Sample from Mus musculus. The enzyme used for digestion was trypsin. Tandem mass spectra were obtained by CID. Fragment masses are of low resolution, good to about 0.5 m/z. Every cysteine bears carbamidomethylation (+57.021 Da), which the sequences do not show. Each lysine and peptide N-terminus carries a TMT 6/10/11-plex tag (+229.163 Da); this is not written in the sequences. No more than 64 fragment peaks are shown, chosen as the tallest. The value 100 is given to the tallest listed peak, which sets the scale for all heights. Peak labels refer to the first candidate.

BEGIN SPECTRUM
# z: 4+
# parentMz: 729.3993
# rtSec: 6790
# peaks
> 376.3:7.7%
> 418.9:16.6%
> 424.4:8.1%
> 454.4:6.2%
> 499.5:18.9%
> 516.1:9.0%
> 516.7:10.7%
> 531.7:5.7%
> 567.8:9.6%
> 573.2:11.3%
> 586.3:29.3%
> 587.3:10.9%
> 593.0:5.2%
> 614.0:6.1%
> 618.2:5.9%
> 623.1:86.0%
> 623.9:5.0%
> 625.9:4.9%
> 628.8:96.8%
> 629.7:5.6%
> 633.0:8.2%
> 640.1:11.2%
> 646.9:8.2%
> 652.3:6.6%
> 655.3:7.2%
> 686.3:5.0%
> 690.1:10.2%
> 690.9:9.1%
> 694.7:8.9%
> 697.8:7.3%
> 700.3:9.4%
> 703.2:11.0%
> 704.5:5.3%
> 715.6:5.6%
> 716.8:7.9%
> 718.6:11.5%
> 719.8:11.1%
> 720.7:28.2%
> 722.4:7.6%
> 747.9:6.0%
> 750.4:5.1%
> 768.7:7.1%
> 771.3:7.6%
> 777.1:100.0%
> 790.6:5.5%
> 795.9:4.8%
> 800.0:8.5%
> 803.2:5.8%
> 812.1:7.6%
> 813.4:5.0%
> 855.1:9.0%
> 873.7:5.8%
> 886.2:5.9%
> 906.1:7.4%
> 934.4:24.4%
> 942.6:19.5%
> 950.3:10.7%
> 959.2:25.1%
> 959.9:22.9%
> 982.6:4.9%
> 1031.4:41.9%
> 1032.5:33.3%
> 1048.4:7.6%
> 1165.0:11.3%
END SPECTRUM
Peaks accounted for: 1031.4 (y9) | 694.7 (y10++) | 812.1 (y12++) | 623.1 (y14+++) | 1165.0 (y18++) | 777.1 (y18+++) | 700.3 (b4) | 1048.4 (b7) | 573.2 (b8++) | 646.9 (b9++) | 942.6 (b12++) | 690.1 (y16+++ or b10++) | 934.4 (y8 or b6) | 1032.5 (y9 13C)
Candidates:
* DLELFSNPFSFKPEYAPISVR: 0.90
Modified residues: only the fixed ones
Elemental formula: C132[13C]8H210N28[15N]2O37
Matched intensity: 41%
Backbone bonds with an ion: 7 of 20
Species: Mus musculus
Neutral mass: 2913.568 Da